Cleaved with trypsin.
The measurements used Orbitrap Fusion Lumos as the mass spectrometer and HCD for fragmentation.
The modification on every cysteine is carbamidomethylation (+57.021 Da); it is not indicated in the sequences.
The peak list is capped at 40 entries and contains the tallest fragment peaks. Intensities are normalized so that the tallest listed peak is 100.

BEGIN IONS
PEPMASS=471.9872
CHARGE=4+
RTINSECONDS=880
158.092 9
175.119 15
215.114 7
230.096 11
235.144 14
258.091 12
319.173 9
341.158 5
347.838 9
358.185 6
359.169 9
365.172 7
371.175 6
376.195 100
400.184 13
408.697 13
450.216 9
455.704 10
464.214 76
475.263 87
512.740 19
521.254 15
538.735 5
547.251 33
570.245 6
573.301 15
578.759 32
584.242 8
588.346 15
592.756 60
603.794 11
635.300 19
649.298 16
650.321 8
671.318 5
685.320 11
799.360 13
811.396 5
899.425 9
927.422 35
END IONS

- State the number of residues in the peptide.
  Peptide length = 17 residues.

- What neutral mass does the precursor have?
  That works out to 1883.920 Da: (m/z − 1.00728) × 4.

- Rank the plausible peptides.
  YGNRGHNQPCLLVGSGR - 0.99

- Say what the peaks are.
  158.092	y1-NH3
175.119	y1
215.114	y2-NH3
230.096	int PC-CO
258.091	int PC
319.173	y3
358.185	y4-H2O
359.169	y4-NH3
371.175	int PCL
376.195	y4
400.184	b7^2+
455.704	b8-NH3^2+
464.214	b8^2+
475.263	y5
512.740	b9^2+
584.242	b10-NH3^2+
588.346	y6
592.756	b10^2+
649.298	b11^2+
685.320	b6
799.360	b7
899.425	a8
927.422	b8

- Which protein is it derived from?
  Multifunctional protein CAD (CAD, P27708), residues 271 to 287.

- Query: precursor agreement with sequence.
  The calculated m/z comes out at 471.9866, for an error of +1.3 ppm.

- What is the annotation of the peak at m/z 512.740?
  The m/z 512.740 peak is b9^2+, meaning the first 9 residues (YGNRGHNQP), charge 2+.